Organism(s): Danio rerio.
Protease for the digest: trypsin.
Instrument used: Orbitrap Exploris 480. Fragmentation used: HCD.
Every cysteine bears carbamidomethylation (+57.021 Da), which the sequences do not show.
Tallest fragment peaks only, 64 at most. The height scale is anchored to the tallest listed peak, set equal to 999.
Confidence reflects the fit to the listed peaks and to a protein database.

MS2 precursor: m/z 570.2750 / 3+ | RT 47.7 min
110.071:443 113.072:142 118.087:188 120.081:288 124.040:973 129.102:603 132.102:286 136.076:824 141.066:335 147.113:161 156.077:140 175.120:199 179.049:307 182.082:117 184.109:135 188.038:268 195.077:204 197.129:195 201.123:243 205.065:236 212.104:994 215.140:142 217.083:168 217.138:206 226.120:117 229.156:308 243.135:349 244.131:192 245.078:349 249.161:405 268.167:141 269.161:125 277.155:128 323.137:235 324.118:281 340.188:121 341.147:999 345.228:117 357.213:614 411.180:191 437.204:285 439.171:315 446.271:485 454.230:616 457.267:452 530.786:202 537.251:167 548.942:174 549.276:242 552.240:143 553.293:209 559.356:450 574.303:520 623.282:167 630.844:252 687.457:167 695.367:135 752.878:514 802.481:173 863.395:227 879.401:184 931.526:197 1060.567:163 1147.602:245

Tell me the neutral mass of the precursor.
Multiplying (m/z − 1.00728) by 3 gives a neutral mass of 1707.803 Da.

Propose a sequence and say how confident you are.
GM[Oxidation]DELSEEDKLTVAR (confidence 0.99)

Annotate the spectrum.
ion	m/z
b2-CH4SO	141.066
y1	175.120
b2	205.065
y3	345.228
int DKL	357.213
y4	446.271
y8-H2O++	457.267
y9++	530.786
prec-CH4SO+++	548.942
prec-CH4SO+++ 13C	549.276
y5	559.356
y10++	574.303
y11++	630.844
y6	687.457
y12++	695.367
y13++	752.878
y7	802.481
y8	931.526
y9	1060.567
y10	1147.602

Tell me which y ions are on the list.
y1, y3, y4, y5, y6, y7, y8, y9, y10, y11, y12 and y13.

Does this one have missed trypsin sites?
Yes; the enzyme missed 1, after K10.